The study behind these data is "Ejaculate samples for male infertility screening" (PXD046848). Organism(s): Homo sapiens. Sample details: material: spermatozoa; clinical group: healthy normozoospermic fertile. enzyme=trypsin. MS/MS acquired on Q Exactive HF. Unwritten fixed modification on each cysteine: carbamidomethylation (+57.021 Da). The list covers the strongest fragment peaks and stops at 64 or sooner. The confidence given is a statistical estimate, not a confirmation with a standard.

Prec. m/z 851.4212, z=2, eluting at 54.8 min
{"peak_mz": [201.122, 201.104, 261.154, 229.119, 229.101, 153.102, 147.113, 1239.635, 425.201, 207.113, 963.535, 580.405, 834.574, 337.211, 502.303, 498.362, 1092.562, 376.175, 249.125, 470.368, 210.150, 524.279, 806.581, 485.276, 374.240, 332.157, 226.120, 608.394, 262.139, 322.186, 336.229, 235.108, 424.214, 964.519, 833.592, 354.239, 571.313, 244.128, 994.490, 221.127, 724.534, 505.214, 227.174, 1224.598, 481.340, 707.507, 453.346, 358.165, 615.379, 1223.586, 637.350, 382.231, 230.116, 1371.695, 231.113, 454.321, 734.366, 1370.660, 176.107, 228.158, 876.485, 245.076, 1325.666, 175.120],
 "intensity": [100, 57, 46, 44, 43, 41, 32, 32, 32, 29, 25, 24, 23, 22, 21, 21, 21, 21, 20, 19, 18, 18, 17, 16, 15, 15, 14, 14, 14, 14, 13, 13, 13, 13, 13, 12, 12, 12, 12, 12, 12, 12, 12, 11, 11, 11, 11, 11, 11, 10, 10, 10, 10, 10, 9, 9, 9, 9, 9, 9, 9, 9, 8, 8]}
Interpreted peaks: 147.113 (y1), 207.113 (a2), 235.108 (b2), 244.128 (y2-NH3), 261.154 (y2), 332.157 (b3), 374.240 (y3), 485.276 (y4-NH3), 502.303 (y4), 615.379 (y5), 734.366 (y12 2+), 876.485 (y7), 963.535 (y8), 1092.562 (y9), 1239.635 (y10), 1370.660 (y11)
Interpretation: YAPMFESNFIQINK
Estimated confidence: 0.99
Modified residues: none | Molecular formula: C79H116N18O22S | Precursor mass error: +2.7 ppm | Cleavages seen: 11 of 13 | Stretches of unproven order: Y1-A2, N8-F9